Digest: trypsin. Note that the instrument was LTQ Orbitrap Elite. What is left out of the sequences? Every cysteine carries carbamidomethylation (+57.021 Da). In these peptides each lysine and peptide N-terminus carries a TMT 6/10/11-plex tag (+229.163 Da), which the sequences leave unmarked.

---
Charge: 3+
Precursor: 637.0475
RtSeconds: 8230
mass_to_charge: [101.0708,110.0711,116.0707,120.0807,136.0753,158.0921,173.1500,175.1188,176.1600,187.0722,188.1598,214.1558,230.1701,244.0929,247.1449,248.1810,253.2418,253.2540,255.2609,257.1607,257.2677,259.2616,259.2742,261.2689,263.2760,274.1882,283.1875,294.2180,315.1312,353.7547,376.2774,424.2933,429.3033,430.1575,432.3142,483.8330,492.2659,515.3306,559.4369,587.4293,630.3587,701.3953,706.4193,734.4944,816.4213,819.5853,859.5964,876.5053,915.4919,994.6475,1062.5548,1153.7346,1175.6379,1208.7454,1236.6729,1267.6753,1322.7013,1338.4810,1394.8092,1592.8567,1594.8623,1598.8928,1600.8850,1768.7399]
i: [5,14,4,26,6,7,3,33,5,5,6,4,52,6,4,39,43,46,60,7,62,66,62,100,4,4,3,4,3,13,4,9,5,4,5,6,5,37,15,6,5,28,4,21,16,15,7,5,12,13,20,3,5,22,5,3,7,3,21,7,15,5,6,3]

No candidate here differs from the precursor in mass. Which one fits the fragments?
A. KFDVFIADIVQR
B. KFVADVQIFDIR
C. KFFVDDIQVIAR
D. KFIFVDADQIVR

Choose D, KFIFVDADQIVR. Matched b and y fragment ions: 11 for A, 6 for B, 6 for C and 17 for D.

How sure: confident
Peaks accounted for: 101.0708 -> imm. Q, 120.0807 -> imm. F, 158.0921 -> y1-17, 175.1188 -> y1, 230.1701 -> whole tag, 257.1607 -> y2-17, 274.1882 -> y2, 294.2180 -> b1^2, 315.1312 -> int(ADQ), 424.2933 -> b3^2, 430.1575 -> int(DADQ), 515.3306 -> y4, 559.4369 -> a1, 587.4293 -> b1, 630.3587 -> y5, 701.3953 -> y6, 734.4944 -> b2, 816.4213 -> y7, 819.5853 -> a3, 915.4919 -> y8, 994.6475 -> b4, 1062.5548 -> y9, 1175.6379 -> y10, 1208.7454 -> b6, 1322.7013 -> y11, 1394.8092 -> b8